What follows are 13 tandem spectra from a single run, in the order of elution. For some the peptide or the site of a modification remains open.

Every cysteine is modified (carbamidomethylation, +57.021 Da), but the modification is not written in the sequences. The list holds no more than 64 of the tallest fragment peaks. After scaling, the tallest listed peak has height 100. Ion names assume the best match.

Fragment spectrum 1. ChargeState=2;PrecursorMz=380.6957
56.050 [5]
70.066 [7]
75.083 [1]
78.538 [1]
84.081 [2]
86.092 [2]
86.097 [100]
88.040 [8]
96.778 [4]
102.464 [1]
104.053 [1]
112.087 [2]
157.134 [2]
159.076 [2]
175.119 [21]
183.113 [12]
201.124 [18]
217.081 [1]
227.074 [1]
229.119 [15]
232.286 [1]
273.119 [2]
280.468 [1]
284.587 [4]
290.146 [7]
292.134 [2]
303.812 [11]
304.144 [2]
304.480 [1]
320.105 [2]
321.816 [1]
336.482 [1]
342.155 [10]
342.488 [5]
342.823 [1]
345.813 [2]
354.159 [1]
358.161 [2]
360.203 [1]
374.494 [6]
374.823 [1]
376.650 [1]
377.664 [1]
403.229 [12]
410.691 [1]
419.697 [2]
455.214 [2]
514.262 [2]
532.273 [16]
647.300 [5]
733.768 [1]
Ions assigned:
86.097,imm(L/I)
201.124,a2
532.273,y5
229.119,b2
403.229,y4
88.040,a1
84.081,imm(K-NH3)
514.262,y5-H2O
358.161,b3
Likeliest peptide: DIEAGQK [possible, 50%]

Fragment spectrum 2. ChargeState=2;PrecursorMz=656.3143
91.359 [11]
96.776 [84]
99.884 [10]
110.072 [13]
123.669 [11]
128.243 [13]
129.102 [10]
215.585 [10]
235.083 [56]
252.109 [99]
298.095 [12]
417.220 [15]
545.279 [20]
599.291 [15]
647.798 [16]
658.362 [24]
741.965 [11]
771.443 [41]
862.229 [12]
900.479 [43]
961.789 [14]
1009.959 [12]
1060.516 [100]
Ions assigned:
1060.516,y9
252.109,b2
235.083,b2-NH3
900.479,y8
771.443,y7
658.362,y6
545.279,y5
647.798,prec-NH3^2
599.291,y10^2
417.220,y4
110.072,imm(H)
298.095,int(HC)
Likeliest peptide: NHCEILQGNAR [confident, 99%]

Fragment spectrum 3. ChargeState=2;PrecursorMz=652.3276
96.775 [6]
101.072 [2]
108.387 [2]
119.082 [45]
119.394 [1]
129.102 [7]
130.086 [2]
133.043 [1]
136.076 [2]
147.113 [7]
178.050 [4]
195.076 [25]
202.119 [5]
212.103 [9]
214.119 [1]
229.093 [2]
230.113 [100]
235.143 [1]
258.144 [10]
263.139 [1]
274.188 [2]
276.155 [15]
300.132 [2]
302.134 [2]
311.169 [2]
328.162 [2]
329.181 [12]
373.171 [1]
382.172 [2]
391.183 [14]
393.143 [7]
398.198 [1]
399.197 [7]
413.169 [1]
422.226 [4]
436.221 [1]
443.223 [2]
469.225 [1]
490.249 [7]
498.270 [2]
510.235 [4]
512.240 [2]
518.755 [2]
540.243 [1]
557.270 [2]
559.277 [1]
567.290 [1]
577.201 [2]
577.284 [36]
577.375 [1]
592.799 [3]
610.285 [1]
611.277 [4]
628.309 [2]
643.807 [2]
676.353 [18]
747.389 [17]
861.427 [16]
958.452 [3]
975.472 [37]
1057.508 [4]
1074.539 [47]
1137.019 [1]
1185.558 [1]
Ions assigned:
230.113,b2
1074.539,y10
975.472,y9
577.284,y5
676.353,y6
747.389,y7
861.427,y8
276.155,y2
391.183,y3
329.181,b3
258.144,y2-H2O
212.103,b2-H2O
399.197,int(VNNA)
490.249,y4
129.102,y1-H2O
147.113,y1
202.119,a2
611.277,b6-NH3
1057.508,y10-NH3
958.452,y9-NH3
592.799,y11-H2O^2
300.132,int(NNA)
130.086,y1-NH3
101.072,imm(Q)
229.093,int(NN)
643.807,prec-NH3^2
557.270,b5
628.309,b6
302.134,int(SVD)
311.169,b3-H2O
443.223,b4
328.162,int(VNN)
559.277,y5-H2O
214.119,int(VN)
540.243,b5-NH3
610.285,b6-H2O
1185.558,y11-NH3
373.171,y3-H2O
Likeliest peptide: TQVNNAVSVDEK [confident, 99%]

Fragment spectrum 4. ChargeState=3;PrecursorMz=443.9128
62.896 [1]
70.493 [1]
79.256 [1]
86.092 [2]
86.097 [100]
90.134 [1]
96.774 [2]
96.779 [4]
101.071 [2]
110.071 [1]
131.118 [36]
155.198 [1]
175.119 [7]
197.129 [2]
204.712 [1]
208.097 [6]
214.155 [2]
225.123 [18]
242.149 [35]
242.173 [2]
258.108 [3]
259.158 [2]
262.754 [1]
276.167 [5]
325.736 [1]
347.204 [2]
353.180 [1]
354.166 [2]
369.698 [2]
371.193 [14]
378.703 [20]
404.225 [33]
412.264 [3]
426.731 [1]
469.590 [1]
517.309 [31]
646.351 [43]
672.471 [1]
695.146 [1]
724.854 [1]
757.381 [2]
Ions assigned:
86.097,imm(L/I)
242.149,int(LQ)
404.225,y3
517.309,y4
175.119,y1
276.167,y2
101.071,imm(Q)
259.158,y4^2
214.155,int(LQ-CO)
Likeliest peptide: GSLAGVDGRLQTR [probable, 85%]

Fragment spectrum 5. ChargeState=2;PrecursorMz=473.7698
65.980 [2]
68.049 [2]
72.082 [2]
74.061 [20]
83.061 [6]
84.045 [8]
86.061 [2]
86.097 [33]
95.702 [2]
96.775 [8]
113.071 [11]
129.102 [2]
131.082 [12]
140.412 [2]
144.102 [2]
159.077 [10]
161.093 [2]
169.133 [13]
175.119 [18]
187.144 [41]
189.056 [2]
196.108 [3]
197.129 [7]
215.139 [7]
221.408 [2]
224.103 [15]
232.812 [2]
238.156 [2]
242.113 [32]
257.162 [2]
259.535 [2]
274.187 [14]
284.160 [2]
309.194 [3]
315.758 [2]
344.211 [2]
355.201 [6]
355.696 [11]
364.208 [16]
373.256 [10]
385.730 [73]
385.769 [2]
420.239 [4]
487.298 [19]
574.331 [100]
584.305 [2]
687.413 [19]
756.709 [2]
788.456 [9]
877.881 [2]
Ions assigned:
574.331,y5
385.730,y7-H2O^2
187.144,int(TI-CO)
86.097,imm(L/I)
242.113,b3-H2O
74.061,imm(T)
487.298,y4
687.413,y6
175.119,y1
274.187,y2
131.082,a2
159.077,b2
373.256,y3
788.456,y7
215.139,int(TI)
197.129,int(TI-H2O)
355.201,b4-H2O
257.162,y2-NH3
344.211,y6^2
72.082,imm(V)
Likeliest peptide: ASTISNVVR [confident, 99%]

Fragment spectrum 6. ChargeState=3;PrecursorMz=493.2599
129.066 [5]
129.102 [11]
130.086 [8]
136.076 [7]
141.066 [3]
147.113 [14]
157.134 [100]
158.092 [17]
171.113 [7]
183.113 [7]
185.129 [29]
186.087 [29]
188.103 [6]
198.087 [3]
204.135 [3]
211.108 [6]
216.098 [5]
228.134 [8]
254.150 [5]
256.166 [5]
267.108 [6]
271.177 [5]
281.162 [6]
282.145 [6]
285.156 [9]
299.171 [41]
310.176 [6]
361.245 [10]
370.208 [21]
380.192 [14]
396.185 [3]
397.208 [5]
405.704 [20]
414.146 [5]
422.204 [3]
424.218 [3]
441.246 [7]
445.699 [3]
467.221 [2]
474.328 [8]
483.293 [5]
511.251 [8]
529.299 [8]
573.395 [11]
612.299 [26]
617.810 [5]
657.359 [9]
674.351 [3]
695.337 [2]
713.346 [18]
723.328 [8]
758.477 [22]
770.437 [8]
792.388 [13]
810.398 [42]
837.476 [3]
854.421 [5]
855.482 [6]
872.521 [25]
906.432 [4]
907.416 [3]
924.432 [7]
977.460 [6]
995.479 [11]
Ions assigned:
157.134,a2
810.398,y7
299.171,b3
185.129,b2
186.087,int(NA)
612.299,y5
370.208,b4
405.704,y7^2
713.346,y6
158.092,int(NA-CO)
147.113,y1
792.388,y7-H2O
129.102,y1-H2O
995.479,y9
511.251,y4
130.086,y1-NH3
136.076,imm(Y)
977.460,y9-H2O
282.145,b3-NH3
188.103,int(TN-CO)
310.176,y2
281.162,b3-H2O
271.177,a3
483.293,b5
256.166,int(ALA)
397.208,y3
216.098,int(TN)
906.432,y8-H2O
198.087,int(TN-H2O)
907.416,y8-NH3
695.337,y6-H2O
Likeliest peptide: AINALANPTTNSYK [confident, 99%]
Probable co-eluting peptide: INGQVITIK, charge 2, m/z 493.31; its peaks: b2 228.134, b3 285.156, y3 361.245, y4 474.328, y5 573.395, y7 758.477, y8 872.521

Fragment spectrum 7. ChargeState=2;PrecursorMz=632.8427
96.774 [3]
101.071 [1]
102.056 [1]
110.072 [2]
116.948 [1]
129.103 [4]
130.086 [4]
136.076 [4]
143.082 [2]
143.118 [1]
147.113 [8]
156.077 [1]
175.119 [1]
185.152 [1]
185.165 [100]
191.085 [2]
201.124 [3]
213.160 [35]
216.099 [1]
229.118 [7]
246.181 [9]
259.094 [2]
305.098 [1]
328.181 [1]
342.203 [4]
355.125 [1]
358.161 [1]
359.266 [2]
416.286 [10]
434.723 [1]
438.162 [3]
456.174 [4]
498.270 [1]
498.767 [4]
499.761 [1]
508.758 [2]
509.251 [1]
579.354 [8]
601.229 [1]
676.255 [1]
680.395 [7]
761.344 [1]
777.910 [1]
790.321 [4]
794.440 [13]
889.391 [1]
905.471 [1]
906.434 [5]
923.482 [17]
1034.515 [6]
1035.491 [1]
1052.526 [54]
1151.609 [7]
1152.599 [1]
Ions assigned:
185.165,a2
1052.526,y9
213.160,b2
923.482,y8
794.440,y7
416.286,y4
246.181,y2
147.113,y1
579.354,y5
229.118,int(VE)
1151.609,y10
680.395,y6
1034.515,y9-H2O
906.434,b8
129.103,y1-H2O
130.086,y1-NH3
342.203,b3
136.076,imm(Y)
201.124,int(VE-CO)
359.266,y3
259.094,int(EE)
905.471,y8-H2O
102.056,imm(E)
1035.491,y9-NH3
358.161,int(VEE)
889.391,b8-NH3
216.099,int(NT)
Likeliest peptide: IVEENTYGIVK [confident, 99%]

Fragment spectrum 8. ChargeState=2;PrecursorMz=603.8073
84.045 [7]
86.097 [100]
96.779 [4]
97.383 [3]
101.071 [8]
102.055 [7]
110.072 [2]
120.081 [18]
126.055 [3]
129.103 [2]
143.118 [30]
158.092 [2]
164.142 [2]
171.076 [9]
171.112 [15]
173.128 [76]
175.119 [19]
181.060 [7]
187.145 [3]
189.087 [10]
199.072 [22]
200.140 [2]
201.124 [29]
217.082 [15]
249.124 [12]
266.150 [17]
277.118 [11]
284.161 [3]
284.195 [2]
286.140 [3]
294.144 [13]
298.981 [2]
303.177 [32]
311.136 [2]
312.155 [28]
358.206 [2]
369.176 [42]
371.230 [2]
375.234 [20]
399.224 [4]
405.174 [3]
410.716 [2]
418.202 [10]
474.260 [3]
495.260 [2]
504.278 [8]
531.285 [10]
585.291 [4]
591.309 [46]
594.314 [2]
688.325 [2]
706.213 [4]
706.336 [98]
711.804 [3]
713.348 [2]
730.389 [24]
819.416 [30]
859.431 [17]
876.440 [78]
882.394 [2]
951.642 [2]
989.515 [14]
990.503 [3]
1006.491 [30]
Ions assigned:
86.097,imm(L/I)
173.128,a2
303.177,y2
1006.491,y8
201.124,b2
730.389,y6
175.119,y1
120.081,imm(F)
859.431,y7
531.285,y4
418.202,y3
101.071,imm(Q)
84.045,imm(E-H2O)
102.055,imm(E)
585.291,y5-NH3
405.174,int(FEQ)
713.348,y6-NH3
158.092,y1-NH3
Likeliest peptide: TVFEQAIDQR [probable, 95%]
Probable co-eluting peptide: ESLGLDSESIR, charge 2, m/z 603.30; its peaks: b2 217.082, y3 375.234, y4 504.278, y5 591.309, y6 706.336, y7 819.416, y8 876.440

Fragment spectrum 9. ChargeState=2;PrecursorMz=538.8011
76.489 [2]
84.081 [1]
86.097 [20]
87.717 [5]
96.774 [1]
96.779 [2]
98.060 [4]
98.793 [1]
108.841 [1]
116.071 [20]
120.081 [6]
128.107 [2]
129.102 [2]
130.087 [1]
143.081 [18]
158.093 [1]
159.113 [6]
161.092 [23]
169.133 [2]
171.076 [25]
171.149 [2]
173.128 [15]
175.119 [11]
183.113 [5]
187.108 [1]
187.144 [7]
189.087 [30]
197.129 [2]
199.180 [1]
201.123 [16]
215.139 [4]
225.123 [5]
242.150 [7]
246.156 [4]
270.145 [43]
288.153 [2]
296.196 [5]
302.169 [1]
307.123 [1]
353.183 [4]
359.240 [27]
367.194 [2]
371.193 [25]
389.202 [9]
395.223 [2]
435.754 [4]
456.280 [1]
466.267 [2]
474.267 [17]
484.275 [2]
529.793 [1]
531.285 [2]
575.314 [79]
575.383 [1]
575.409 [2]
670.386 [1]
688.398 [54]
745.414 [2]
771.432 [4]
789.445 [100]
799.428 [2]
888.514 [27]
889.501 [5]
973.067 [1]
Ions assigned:
789.445,y7
575.314,y5
688.398,y6
270.145,b3-H2O
189.087,b2
888.514,y8
359.240,y3
371.193,b4-H2O
171.076,b2-H2O
161.092,a2
86.097,imm(L/I)
474.267,y4
201.123,int(TV)
173.128,int(TV-CO)
175.119,y1
389.202,b4
187.144,int(TI-CO)
183.113,int(TV-H2O)
246.156,y2
215.139,int(TI)
771.432,y7-H2O
435.754,y8-H2O^2
288.153,b3
484.275,b5-H2O
197.129,int(TI-H2O)
395.223,y7^2
670.386,y6-H2O
529.793,prec-H2O^2
302.169,int(TVT)
158.093,y1-NH3
Likeliest peptide: STVTITDLAR [confident, 99%]

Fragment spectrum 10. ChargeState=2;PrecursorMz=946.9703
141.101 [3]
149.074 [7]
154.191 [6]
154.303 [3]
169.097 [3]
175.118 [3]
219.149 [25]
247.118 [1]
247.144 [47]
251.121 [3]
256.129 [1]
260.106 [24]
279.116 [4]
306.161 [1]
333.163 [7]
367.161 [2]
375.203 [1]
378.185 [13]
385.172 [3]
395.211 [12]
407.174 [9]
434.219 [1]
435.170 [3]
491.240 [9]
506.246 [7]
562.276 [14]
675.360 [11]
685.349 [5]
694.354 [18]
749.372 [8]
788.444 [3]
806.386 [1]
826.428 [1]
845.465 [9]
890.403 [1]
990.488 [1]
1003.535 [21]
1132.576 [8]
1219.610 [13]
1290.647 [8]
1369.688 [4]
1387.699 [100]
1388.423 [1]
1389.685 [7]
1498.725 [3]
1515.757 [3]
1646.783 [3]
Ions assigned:
1387.699,y15
247.144,b2
219.149,a2
260.106,int(MQ)
1003.535,y11
694.354,y15^2
562.276,y6
1219.610,y13
378.185,b3
675.360,y7
845.465,y9
491.240,y5
407.174,int(FMQ)
1132.576,y12
1290.647,y14
749.372,y16-H2O^2
506.246,b4
685.349,y15-H2O^2
1369.688,y15-H2O
279.116,int(FM)
1515.757,y16
175.118,y1
169.097,int(PA)
141.101,int(PA-CO)
251.121,int(FM-CO)
385.172,int(PASE)
788.444,y8
1498.725,b16-H2O
306.161,y2
434.219,y4
890.403,b8
256.129,int(PAS)
Likeliest peptide: VFMQPASEGTGIIAGGAMR [confident, 99%]

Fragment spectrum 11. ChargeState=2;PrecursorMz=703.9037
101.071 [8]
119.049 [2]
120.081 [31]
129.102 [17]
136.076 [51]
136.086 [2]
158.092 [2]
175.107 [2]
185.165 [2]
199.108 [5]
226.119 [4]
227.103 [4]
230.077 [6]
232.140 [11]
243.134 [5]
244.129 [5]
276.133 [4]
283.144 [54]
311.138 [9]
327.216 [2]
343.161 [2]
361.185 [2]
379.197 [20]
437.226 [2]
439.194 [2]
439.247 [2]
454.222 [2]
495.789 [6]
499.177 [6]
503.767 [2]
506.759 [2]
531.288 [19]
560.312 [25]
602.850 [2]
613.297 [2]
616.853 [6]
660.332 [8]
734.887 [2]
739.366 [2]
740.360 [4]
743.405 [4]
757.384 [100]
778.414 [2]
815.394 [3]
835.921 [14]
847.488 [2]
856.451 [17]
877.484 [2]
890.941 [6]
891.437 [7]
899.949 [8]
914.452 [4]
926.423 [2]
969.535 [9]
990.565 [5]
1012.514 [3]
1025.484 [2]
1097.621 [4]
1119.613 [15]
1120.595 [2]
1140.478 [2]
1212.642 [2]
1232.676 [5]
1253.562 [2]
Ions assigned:
560.312,b10^2
1119.613,b10
101.071,imm(Q)
616.853,b11^2
495.789,b9^2
990.565,b9
1232.676,b11
175.107,y2
439.247,b8^2
327.216,b3
877.484,b8
778.414,b7
Likeliest peptide: IGRPPEQVLEIVG [probable, 90%]
Probable co-eluting peptide: YFQSDNAADKLVPEGIEGR, charge 3, m/z 703.68; its peaks: y2 232.140, b2 311.138, y3 361.185, b3 439.194, y5 531.288, y6 660.332, y7 757.384, y8 856.451, y9 969.535, y10 1097.621

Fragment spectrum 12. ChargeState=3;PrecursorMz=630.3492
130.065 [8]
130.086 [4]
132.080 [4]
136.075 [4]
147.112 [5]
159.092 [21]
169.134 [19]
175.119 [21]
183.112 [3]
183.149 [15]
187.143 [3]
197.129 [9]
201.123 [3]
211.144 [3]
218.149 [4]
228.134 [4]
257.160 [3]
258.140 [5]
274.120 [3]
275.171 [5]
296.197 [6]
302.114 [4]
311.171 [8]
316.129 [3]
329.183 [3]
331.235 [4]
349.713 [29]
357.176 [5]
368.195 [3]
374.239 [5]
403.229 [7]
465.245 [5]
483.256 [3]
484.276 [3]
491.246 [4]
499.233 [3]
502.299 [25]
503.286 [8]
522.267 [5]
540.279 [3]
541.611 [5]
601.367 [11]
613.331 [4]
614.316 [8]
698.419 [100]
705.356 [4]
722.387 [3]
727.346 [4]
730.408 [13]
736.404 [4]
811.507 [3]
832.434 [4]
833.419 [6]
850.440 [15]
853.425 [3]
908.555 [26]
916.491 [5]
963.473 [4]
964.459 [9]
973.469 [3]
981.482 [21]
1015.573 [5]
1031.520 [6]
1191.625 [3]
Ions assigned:
698.419,y6
349.713,y6^2
908.555,y8
502.299,y4
175.119,y1
981.482,b11
169.134,int(PV-CO)
183.149,int(PI-CO)
850.440,b10
601.367,y5
197.129,int(PV)
964.459,b11-NH3
311.171,int(PVN)
403.229,y3
833.419,b10-NH3
296.197,int(PVV)
465.245,b6-H2O
522.267,b7-H2O
963.473,b11-H2O
736.404,b9
832.434,b10-H2O
540.279,b7
1191.625,b13
211.144,int(PI)
811.507,y7
483.256,b6
368.195,int(GPVN)
183.112,int(SL-H2O)
201.123,int(SL)
Likeliest peptide: AGPGSLGPVNMPIPVVIDR [confident, 99%]

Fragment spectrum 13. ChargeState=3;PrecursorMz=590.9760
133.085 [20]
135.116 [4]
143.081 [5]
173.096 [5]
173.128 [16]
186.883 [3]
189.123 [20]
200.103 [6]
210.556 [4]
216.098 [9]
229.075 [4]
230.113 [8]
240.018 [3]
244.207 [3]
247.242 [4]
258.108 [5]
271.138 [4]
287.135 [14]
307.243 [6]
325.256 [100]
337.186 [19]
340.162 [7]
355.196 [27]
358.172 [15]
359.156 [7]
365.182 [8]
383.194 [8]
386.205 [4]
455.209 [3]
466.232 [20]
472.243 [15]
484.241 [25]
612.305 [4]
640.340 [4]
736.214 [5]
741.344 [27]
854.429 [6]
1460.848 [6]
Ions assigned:
355.196,a4
741.344,b7
484.241,b5
466.232,b5-H2O
189.123,y2
472.243,int(ITQE)
287.135,int(SGAA)
216.098,int(SGA)
365.182,b4-H2O
383.194,b4
359.156,int(TQE)
854.429,b8
200.103,int(GAA)
612.305,b6
Likeliest peptide: (-17.03)-QASITQELTEIVSGAAAV [probable, 90%]

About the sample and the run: The study's record names Escherichia coli and Bacillus subtilis subsp. subtilis 6051-HGW. Protease used: trypsin. Instrument: Q Exactive Plus; fragmentation: HCD.